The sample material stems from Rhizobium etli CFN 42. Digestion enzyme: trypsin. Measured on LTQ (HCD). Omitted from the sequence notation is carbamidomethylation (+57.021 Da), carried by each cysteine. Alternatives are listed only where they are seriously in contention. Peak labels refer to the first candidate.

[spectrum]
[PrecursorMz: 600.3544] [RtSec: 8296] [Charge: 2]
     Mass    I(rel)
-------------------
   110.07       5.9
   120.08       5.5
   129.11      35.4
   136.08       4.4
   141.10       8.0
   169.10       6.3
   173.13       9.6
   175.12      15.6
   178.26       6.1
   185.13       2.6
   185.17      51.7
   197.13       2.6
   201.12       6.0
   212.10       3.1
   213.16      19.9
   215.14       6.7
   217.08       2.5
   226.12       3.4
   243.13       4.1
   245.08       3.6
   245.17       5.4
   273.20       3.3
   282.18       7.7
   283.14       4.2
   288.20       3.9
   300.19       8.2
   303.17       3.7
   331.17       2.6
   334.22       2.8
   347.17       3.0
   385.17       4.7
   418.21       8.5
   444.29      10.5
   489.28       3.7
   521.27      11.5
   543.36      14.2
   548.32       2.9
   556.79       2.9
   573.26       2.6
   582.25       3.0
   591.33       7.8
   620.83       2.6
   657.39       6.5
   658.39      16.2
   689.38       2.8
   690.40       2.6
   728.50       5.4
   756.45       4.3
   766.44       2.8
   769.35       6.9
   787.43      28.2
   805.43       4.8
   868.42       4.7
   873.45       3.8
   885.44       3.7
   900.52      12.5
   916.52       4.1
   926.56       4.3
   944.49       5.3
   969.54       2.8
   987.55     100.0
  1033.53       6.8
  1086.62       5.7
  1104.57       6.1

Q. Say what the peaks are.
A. 175.12 -> y1 | 288.20 -> y2 | 444.29 -> y4 | 543.36 -> y5 | 658.39 -> y6 | 787.43 -> y7 | 900.52 -> y8 | 987.55 -> y9 | 1086.62 -> y10 | 213.16 -> b2 | 300.19 -> b3 | 969.54 -> y9-H2O | 282.18 -> b3-H2O | 185.17 -> a2 | 173.13 -> SL-CO internal | 201.12 -> SL internal | 215.14 -> LE-CO internal | 217.08 -> ED-CO internal | 243.13 -> LE internal | 245.08 -> ED internal

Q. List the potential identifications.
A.
1. LVSLEDVGVLR (very strong, 99%)